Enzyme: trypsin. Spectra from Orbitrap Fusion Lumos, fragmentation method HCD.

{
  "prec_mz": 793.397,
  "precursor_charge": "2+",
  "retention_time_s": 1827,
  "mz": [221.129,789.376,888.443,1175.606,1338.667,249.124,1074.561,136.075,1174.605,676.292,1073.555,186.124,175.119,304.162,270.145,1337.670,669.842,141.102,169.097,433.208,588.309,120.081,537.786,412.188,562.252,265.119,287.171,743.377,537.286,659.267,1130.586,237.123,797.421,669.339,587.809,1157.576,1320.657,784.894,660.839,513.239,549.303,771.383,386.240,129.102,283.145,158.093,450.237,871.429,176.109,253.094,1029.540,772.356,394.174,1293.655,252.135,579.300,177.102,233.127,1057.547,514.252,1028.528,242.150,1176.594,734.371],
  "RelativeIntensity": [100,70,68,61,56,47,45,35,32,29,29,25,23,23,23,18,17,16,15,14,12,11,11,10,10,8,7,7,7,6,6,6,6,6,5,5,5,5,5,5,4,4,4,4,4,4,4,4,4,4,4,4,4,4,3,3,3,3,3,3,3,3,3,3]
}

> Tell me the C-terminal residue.
R, arginine.

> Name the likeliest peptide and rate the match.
{"TFYTK[Carbamidomethyl]VLNEEER": 0.90}

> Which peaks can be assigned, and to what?
mz,ion
175.119,y1
304.162,y2
433.208,y3
562.252,y4
676.292,y5
789.376,y6
888.443,y7
1073.555,y8
537.286,y8^2
1174.605,y9
587.809,y9^2
1337.670,y10
669.339,y10^2
249.124,b2
412.188,b3
513.239,b4
797.421,b6
158.093,y1-NH3
659.267,y5-NH3
772.356,y6-NH3
1157.576,y9-NH3
579.300,y9-NH3^2
1320.657,y10-NH3
394.174,b3-H2O
221.129,a2
784.894,prec-NH3^2
237.123,int YT-CO
265.119,int YT
287.171,int TK[Carbamidomethyl]
386.240,int TK[Carbamidomethyl]V
450.237,int YTK[Carbamidomethyl]
549.303,int YTK[Carbamidomethyl]V
120.081,imm. F
136.075,imm. Y

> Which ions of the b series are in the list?
b2, b3, b4 and b6.

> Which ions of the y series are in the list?
y1, y2, y3, y4, y5, y6, y7, y8, y9 and y10.